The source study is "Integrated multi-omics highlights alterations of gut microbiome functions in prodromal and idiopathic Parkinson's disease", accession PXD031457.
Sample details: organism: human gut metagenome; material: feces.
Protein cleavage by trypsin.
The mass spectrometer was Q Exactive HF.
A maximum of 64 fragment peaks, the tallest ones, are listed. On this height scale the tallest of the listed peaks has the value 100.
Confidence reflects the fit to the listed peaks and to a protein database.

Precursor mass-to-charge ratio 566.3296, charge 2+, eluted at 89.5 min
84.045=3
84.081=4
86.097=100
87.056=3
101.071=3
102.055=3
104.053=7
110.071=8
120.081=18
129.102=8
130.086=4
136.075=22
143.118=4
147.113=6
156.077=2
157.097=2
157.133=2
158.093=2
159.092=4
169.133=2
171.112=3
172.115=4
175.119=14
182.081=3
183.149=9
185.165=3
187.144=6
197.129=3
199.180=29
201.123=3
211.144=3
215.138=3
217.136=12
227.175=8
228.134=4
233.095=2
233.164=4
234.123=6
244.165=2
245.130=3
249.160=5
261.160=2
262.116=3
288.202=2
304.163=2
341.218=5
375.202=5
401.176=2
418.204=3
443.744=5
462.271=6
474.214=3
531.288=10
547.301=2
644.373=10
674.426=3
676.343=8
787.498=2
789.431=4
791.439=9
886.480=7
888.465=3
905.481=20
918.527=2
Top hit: LINFILNER (confident)
Theoretical neutral mass: 1130.6448 Da
Precursor mass error: -0.1 ppm
Share of listed intensity explained: 59%
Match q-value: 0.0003
Measured neutral mass: 1130.645 Da
Order not fixed by the main ion series: none
Ions assigned: y1 at 175.12; y2 at 304.16; y3 at 418.20; y4 at 531.29; y5 at 644.37; y6 at 791.44; y7 at 905.48; b2 at 227.18; b3 at 341.22; y1-NH3 at 158.09; y3-NH3 at 401.18; a2 at 199.18; int IN at 228.13; int FI-CO at 233.16; int NF-CO at 234.12; int FI at 261.16; int NF at 262.12; int INF at 375.20; immonium E-H2O at 84.05; immonium L/I at 86.10; immonium N at 87.06; immonium E at 102.06; immonium F at 120.08